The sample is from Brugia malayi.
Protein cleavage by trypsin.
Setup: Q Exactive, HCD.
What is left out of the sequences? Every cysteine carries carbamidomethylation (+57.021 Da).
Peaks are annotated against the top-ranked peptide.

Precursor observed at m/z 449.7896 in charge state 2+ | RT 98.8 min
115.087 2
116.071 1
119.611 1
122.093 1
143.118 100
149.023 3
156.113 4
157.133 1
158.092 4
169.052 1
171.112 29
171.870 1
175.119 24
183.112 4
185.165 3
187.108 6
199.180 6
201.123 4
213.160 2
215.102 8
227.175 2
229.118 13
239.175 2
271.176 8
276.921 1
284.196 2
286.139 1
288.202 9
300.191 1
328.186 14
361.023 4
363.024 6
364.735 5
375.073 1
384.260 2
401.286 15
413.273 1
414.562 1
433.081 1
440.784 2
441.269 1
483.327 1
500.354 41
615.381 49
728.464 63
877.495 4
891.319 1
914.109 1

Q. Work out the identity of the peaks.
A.
175.119,y1
288.202,y2
401.286,y3
500.354,y4
615.381,y5
728.464,y6
364.735,y6²⁺
171.112,b2
284.196,b3
158.092,y1-NH3
271.176,y2-NH3
384.260,y3-NH3
483.327,y4-NH3
143.118,a2
440.784,prec-H2O²⁺
185.165,int(VL-CO)
187.108,int(DV-CO)
199.180,int(IL-CO)
201.123,int(LD-CO)
213.160,int(VL)
215.102,int(DV)
227.175,int(IL)
229.118,int(LD)
328.186,int(LDV)
441.269,int(ILDV)

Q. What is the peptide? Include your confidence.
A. GILDVLIR [99%]

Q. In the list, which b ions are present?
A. b2 and b3.